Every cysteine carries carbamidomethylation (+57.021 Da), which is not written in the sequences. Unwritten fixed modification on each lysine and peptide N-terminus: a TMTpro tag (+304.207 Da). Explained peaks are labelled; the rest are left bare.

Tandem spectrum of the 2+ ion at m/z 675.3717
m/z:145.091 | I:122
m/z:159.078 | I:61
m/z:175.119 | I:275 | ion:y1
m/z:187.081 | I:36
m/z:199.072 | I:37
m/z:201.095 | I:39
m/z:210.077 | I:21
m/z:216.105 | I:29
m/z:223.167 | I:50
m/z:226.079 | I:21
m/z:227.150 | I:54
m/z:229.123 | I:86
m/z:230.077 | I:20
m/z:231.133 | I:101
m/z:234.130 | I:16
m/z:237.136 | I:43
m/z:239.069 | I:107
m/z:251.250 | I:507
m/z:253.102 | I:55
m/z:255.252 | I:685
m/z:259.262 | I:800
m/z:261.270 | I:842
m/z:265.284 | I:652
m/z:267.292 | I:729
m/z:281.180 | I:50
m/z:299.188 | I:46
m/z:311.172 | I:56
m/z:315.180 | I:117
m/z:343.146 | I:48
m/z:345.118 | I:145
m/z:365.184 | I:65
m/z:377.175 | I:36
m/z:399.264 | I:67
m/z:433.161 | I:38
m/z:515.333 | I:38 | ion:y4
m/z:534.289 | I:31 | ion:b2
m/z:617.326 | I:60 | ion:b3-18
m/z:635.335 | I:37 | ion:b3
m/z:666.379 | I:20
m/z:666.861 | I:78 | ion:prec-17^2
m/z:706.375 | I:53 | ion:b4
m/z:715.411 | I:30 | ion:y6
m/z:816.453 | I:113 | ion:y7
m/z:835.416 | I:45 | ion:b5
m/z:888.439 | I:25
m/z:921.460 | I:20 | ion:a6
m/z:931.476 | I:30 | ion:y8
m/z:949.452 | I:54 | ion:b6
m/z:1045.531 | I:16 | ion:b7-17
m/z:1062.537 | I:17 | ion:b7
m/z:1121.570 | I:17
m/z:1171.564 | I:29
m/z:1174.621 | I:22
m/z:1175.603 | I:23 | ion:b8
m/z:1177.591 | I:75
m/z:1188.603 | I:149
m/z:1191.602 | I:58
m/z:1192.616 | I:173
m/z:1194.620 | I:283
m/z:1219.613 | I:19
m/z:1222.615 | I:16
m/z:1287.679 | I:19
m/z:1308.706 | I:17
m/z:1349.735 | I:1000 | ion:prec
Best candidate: NDTAENLLR
Est. probability: 90%
Modifications: only the fixed ones
Monoisotopic mass: 1348.7271 Da
Precursor error: +1.3 ppm
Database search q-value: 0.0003
Observed mass: 1348.729 Da
Stretches of unproven order: none

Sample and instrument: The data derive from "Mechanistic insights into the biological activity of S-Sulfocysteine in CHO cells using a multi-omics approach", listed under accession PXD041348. Source species: Cricetulus griseus. Experimental condition: run type: fraction series; strain: CHO-K1 GS; material: cells; extract: tryptic peptides, high pH reversed-phase fraction; fraction: fraction 1. enzyme=trypsin. Data acquired on timsTOF Pro.